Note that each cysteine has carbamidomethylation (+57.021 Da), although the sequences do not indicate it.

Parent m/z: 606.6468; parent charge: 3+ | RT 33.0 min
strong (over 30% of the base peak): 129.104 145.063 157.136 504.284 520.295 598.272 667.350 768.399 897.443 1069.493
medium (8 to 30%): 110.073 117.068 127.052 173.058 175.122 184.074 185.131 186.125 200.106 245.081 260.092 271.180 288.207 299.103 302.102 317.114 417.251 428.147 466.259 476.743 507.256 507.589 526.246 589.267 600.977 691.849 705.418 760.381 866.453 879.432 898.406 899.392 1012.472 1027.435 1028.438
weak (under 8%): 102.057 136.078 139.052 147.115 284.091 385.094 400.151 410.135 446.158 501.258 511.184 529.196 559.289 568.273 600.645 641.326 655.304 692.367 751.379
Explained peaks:
* 175.122 = y1
* 520.295 = y4
* 705.418 = y6
* 476.743 = y8 2+
* 641.326 = y11 2+
* 691.849 = y12 2+
* 760.381 = y13 2+
* 559.289 = y15 3+
* 200.106 = b3
* 866.453 = b9
* 751.379 = y13-H2O 2+
* 600.645 = precursor-H2O 3+
* 600.977 = precursor-NH3 3+
* 110.073 = imm(H)
Peptide matches:
  AAGVHTTLDSCGKPFTR (prob. 0.90)
Modified residues: only the fixed ones
Monoisotopic mass: 1816.8890 Da
Explained intensity: 15%
Bonds covered: 9 of 16
Observed mass: 1816.919 Da
Order not fixed by the main ion series: T7-D9, S10-C11, G12-K13, P14-T16

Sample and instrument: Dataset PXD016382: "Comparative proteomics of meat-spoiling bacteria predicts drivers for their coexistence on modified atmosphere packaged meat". Experimental condition: material: bacterial cells; medium: meat simulation medium; time: exponential growth phase. Protease: trypsin. The spectra come from Q Exactive HF-X, and fragmentation was by HCD.